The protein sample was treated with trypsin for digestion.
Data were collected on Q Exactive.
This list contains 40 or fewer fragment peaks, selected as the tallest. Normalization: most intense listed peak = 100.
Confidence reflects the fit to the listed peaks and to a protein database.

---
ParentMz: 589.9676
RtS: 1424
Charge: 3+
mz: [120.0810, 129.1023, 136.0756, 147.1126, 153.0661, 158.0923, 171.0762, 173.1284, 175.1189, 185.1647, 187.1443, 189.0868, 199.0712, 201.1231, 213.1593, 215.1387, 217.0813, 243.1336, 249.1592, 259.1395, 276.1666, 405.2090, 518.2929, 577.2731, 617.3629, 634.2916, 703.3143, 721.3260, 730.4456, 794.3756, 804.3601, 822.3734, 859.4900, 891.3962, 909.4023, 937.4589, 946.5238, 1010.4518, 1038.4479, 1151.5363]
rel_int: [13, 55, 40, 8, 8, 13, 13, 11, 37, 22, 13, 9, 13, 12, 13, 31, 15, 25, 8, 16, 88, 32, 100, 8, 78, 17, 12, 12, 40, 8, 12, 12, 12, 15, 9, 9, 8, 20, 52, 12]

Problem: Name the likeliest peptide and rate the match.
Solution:
1. ERQYGSTSELVIETR (0.99)

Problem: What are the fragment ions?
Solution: 175.1189: y1, 276.1666: y2, 405.2090: y3, 518.2929: y4, 617.3629: y5, 730.4456: y6, 859.4900: y7, 946.5238: y8, 577.2731: b4, 634.2916: b5, 721.3260: b6, 822.3734: b7, 909.4023: b8, 1038.4479: b9, 1151.5363: b10, 158.0923: y1-NH3, 259.1395: y2-NH3, 703.3143: b6-H2O, 804.3601: b7-H2O, 891.3962: b8-H2O, 794.3756: a7, 1010.4518: a9, 171.0762: internal ST-H2O, 185.1647: internal LV-CO, 189.0868: internal ST, 199.0712: internal SE-H2O, 213.1593: internal LV, 215.1387: internal EL-CO, 217.0813: internal SE, 243.1336: internal EL, 136.0756: immonium Y

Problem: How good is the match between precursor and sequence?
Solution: We calculate m/z 589.9672, so the error is +0.6 ppm.

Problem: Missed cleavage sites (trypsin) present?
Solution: Missed cleavage count: 1; located after R2.

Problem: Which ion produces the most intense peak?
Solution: At m/z 518.2929: y4, corresponding to the last 4 residues (IETR), charge 1+.